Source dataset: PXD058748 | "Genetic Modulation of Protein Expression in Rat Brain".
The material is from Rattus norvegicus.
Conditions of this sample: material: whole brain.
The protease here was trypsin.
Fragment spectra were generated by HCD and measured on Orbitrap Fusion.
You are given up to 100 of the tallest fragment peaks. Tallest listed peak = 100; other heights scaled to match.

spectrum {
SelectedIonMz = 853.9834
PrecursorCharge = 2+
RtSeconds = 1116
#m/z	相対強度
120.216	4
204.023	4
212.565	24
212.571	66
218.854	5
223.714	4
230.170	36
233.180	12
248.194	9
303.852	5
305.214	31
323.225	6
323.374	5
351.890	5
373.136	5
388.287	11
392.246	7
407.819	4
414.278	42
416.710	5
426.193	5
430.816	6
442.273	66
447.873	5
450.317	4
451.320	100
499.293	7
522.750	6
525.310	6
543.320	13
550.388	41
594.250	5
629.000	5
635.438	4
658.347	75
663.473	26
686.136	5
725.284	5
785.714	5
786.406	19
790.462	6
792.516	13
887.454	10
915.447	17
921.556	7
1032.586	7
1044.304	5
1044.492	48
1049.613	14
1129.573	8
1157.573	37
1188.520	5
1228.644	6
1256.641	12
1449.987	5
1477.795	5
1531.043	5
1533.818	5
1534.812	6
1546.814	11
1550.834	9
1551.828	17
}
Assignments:
| m/z | ion |
|---|---|
| 451.320 | y1+ |
| 550.388 | y2+ |
| 663.473 | y3+ |
| 792.516 | y4+ |
| 921.556 | y5+ |
| 1049.613 | y6+ |
| 525.310 | y6++ |
| 442.273 | b1+ |
| 543.320 | b2+ |
| 658.347 | b3+ |
| 786.406 | b4+ |
| 915.447 | b5+ |
| 1044.492 | b6+ |
| 522.750 | b6++ |
| 1157.573 | b7+ |
| 1256.641 | b8+ |
| 1032.586 | y6-NH3+ |
| 414.278 | a1+ |
| 887.454 | a5+ |
| 1129.573 | a7+ |
| 1228.644 | a8+ |
| 373.136 | DQE internal |
| 305.214 | intact tag |
Peptide: [+304.2071]-HTDQEELVK[+304.2071]
Confidence in the match: very strong
Chemical formula: C62[13C]14H125N15[15N]4O24 | Precursor error: +1.6 ppm | Explained intensity: 64% | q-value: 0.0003 | Measured neutral mass: 1705.952 Da | Stretches of unproven order: none